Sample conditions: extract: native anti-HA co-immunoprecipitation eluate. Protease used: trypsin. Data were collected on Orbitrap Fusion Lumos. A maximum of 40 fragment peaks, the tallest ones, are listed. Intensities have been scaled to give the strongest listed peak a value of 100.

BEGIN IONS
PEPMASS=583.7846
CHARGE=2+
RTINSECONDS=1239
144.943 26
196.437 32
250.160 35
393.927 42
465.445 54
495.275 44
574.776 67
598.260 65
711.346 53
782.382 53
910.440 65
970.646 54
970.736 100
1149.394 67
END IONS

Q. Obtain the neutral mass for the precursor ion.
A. 1165.555 Da, found by subtracting 1.00728 from the m/z and multiplying the difference by 2.

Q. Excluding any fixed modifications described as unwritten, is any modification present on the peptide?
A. None.

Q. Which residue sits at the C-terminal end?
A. R, that is, arginine.

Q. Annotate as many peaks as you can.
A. 598.260: y4; 711.346: y5; 782.382: y6; 910.440: y7; 574.776: p-18^2

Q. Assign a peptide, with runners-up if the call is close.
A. QQQALEMYR (high, 99%)